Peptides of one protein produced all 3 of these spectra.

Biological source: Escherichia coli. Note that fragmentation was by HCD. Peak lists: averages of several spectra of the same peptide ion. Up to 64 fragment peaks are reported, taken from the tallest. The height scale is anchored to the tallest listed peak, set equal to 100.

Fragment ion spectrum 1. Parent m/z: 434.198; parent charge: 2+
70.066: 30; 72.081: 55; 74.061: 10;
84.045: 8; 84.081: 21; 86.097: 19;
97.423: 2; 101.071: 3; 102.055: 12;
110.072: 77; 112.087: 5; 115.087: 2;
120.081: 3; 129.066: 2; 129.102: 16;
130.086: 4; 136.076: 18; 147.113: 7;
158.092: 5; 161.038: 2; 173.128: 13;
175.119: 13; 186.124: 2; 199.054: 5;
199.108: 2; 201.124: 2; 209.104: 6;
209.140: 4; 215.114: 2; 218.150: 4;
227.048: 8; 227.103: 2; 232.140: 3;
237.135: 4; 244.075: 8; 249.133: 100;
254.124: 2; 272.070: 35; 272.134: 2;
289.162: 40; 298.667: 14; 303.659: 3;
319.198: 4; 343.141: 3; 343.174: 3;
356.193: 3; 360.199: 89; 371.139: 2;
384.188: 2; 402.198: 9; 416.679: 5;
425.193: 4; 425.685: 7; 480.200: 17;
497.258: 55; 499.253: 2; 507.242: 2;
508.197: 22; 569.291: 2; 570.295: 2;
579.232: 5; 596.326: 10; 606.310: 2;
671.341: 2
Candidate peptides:
#1 C(pyrocam)QVHAGGR [99%]
What each peak is: 175.119 is y1 | 232.140 is y2 | 289.162 is y3 | 360.199 is y4 | 497.258 is y5 | 249.133 is y5 2+ | 596.326 is y6 | 298.667 is y6 2+ | 272.070 is b2 | 371.139 is b3 | 508.197 is b4 | 579.232 is b5 | 158.092 is y1-NH3 | 215.114 is y2-NH3 | 272.134 is y3-NH3 | 343.174 is y4-NH3 | 244.075 is a2 | 343.141 is a3 | 480.200 is a4 | 425.193 is p-H2O 2+ | 425.685 is p-NH3 2+ | 129.066 is int. AG | 209.104 is int. HA | 209.140 is int. VH-CO | 237.135 is int. VH | 72.081 is immonium V | 84.045 is immonium Q-NH3 | 101.071 is immonium Q | 110.072 is immonium H | 112.087 is immonium R-NH3

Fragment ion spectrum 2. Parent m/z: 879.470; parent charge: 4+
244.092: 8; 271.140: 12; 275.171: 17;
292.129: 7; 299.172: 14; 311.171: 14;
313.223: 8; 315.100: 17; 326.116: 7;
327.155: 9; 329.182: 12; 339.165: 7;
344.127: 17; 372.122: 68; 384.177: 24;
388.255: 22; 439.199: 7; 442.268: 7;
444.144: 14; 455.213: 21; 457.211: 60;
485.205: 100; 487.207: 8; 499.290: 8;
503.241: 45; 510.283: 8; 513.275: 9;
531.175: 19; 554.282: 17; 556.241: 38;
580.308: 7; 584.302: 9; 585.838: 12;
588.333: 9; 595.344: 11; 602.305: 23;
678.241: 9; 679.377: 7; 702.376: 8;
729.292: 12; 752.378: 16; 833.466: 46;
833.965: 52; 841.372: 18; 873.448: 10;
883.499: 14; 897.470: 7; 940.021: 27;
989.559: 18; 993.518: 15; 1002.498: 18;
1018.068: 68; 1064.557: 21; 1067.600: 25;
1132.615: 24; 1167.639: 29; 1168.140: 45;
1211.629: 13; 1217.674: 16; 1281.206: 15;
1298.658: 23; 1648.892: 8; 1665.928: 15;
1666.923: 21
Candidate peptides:
#1 C(pyrocam)DLIADGIIGAVAEVGVNVPVVVRLEGNNAELGAK [99%]
What each peak is: 275.171 is y3 | 388.255 is y4 | 588.333 is y6 | 702.376 is y7 | 873.448 is y9 | 1665.928 is y16 | 833.466 is y16 2+ | 940.021 is y18 2+ | 989.559 is y19 2+ | 1018.068 is y20 2+ | 1067.600 is y21 2+ | 1167.639 is y23 2+ | 1281.206 is y26 2+ | 372.122 is b3 | 485.205 is b4 | 556.241 is b5 | 841.372 is b8 | 499.290 is y5-H2O | 1648.892 is y16-NH3 | 344.127 is a3 | 457.211 is a4 | 244.092 is int. ADG | 271.140 is int. GVN | 299.172 is int. GAVA | 311.171 is int. NVP | 833.965 is y16 2+ M+1 | 1168.140 is y23 2+ M+1 | 1666.923 is y16 M+1

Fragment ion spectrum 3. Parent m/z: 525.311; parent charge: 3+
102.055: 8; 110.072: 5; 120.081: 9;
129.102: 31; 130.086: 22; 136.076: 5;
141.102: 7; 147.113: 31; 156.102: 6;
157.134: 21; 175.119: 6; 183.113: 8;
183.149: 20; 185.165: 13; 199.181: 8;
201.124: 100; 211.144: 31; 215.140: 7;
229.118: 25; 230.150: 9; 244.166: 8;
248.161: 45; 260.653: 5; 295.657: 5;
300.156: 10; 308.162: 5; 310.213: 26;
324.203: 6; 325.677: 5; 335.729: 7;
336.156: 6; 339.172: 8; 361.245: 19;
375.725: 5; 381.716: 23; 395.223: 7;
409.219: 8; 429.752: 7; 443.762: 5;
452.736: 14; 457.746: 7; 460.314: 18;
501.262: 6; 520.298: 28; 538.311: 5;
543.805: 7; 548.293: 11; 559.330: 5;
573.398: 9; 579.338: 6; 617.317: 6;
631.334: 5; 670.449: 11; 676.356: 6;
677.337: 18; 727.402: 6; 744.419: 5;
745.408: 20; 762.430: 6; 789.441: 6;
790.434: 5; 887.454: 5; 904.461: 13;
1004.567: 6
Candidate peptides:
#1 DLALIEINPLVITK and a sodium ion in place of a proton (+21.982 Da), position not fixed by the fragments [99%]
What each peak is: 147.113 is y1 | 248.161 is y2 | 361.245 is y3 | 460.314 is y4 | 573.398 is y5 | 670.449 is y6 | 335.729 is y6 2+ | 229.118 is b2 | 300.156 is b3 | 790.434 is b7 | 129.102 is y1-H2O | 130.086 is y1-NH3 | 230.150 is y2-H2O | 887.454 is b8-NH3 | 201.124 is a2 | 762.430 is a7 | 183.149 is int. PL-CO | 211.144 is int. PL | 215.140 is int. IT | 310.213 is int. PLV

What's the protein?
Succinate--CoA ligase [ADP-forming] subunit beta (sucC, P0A836).

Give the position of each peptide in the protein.
CQVHAGGR (47-54), DLALIEINPLVITK (192-205), CDLIADGIIGAVAEVGVNVPVVVRLEGNNAELGAK (325-359).

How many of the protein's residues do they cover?
15%, that is 57 of 388 residues.